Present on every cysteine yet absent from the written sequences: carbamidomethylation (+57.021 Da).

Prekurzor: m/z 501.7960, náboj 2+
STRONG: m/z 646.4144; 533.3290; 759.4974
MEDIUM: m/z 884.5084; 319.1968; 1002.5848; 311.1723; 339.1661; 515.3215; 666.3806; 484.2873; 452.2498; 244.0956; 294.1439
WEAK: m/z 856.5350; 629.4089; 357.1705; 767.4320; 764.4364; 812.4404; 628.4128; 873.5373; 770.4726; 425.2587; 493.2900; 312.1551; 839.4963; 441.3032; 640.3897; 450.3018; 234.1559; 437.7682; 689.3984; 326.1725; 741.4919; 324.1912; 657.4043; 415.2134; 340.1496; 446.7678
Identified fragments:
ion	m/z
b2	244.0956
y3	319.1968
b3-H2O	339.1661
b3-NH3	340.1496
b3	357.1705
b4-H2O	452.2498
y4-H2O	515.3215
y4	533.3290
y5	646.4144
b5-H2O	666.3806
y6-H2O	741.4919
y6	759.4974
b6-H2O	767.4320
y7	873.5373
p	1002.5848
First choice: ENILK[+86.0368]TAK
Confidence: 0.90
Could also be: none close
Theoretical neutral mass: 1001.5757 Da
Precursor mass error: +1.7 ppm
Explained intensity: 75%
Backbone bonds with an ion: 5 of 7
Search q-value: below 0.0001
Protein: Talin-2 (Tln2, Q71LX4)
Protein positions: 1929-1936

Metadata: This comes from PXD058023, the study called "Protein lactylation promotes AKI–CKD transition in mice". Taxonomy: Mus musculus. The sample: material: kidney. The proteins underwent trypsin digestion. MS instrument: timsTOF Pro. Charge deconvolution was applied to those fragments whose charge was readable.